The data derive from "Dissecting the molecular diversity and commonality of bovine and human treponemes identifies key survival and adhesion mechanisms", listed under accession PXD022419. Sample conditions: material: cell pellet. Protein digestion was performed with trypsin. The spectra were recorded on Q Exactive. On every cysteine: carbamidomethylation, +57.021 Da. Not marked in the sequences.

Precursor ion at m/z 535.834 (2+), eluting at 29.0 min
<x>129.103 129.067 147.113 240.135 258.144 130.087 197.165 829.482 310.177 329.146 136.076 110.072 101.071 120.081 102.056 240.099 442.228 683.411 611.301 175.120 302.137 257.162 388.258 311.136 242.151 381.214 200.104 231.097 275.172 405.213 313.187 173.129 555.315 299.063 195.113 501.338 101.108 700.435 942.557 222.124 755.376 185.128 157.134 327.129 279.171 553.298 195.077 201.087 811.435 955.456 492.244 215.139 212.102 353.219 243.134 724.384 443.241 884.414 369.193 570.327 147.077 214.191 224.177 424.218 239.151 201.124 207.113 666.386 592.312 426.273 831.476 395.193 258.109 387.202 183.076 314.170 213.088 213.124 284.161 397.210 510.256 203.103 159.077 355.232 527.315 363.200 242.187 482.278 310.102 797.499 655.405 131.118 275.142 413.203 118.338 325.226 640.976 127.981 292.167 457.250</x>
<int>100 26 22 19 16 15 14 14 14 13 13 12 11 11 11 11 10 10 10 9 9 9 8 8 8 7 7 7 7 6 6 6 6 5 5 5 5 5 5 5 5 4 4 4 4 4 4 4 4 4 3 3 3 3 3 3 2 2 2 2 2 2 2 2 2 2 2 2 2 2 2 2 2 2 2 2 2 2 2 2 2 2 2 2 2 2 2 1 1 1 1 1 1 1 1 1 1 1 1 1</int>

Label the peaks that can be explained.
{"y1 +K": 147.113, "y2 +Q": 275.172, "y3 +L": 388.258, "y4 +L": 501.338, "y6 +AQ": 700.435, "y7 +E": 829.482, "y8 +I": 942.557, "b2 +KI": 242.187, "b5 +EAQ": 570.327, "b6 +L": 683.411, "y1-H2O": 129.103, "y1-NH3": 130.087, "y2-H2O": 257.162, "y2-NH3": 258.144, "b2-H2O": 224.177, "b3-H2O": 353.219, "b4-NH3²⁺": 213.124, "b5-NH3": 553.298, "b6-NH3": 666.386, "a1": 101.108, "a2": 214.191, "p-NH3²⁺": 527.315, "internal-EAQ-H2O": 311.136, "internal-AQL": 313.187, "internal-IEA": 314.170, "internal-EAQ": 329.146, "internal-QLL": 355.232, "internal-AQLL": 426.273, "internal-IEAQ": 442.228, "immonium Q": 101.071, "immonium E": 102.056}

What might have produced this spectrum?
{"KIEAQLLQK": "99%"}
Further peaks fit a co-eluting peptide: EQSLTEAYK (2+), giving b2 258.109, y2 310.177, y3 381.214, y4 510.256, y5 611.301, y6 724.384